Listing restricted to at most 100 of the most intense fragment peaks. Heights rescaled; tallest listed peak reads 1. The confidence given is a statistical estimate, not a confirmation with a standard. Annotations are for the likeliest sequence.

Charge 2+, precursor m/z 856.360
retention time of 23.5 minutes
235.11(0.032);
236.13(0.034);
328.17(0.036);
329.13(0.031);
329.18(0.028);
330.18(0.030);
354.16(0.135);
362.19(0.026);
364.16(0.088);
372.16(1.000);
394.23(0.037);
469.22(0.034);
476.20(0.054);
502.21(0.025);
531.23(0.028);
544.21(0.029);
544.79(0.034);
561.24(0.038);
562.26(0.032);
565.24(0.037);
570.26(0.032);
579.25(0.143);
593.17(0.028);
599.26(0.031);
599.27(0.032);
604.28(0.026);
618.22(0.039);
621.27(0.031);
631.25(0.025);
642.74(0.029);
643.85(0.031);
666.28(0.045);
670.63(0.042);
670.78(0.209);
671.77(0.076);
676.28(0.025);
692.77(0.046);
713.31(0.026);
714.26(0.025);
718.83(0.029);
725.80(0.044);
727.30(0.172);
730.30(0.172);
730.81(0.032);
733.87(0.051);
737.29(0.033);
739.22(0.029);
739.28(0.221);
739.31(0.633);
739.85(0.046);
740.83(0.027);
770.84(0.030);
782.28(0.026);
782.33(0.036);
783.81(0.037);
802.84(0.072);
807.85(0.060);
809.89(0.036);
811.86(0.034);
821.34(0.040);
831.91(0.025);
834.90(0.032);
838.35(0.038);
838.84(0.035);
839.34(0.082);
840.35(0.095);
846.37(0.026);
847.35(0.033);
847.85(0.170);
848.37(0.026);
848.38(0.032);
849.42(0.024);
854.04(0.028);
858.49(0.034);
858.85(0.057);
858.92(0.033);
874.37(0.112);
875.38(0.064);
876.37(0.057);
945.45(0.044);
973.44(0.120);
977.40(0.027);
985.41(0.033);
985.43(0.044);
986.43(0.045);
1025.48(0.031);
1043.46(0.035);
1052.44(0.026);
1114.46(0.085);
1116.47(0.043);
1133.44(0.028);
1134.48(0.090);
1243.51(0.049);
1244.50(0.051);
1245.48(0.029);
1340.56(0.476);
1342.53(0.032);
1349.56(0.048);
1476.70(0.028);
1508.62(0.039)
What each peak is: 364.16: y3 +C(cam)GK, 579.25: y5 +SQ, 739.28: y6 +C(cam), 840.35: y7 +T, 502.21: y8^2 +Y, 973.44: b9, 1508.62: b13, 561.24: y5-18, 985.41: y8-18, 1116.47: b10-17, 666.28: b12-17^2, 847.35: p-18^2, 847.85: p-17^2
Assignment: THMGGKPYTC(cam)SQC(cam)GK 0.90
Modifications: carbamidomethylation on C10 and carbamidomethylation on C13; Matched intensity: 16%; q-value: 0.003; Species: Homo sapiens; Precursor neutral mass: 1710.705 Da; Order taken from the database: T1-P7, S11-Q12, G14-K15

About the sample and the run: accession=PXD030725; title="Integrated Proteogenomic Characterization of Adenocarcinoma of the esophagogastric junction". Organism(s): Homo sapiens. Recorded for this sample: material: esophagogastric junction tissue. Digest: trypsin. The peptides were measured on autoflex.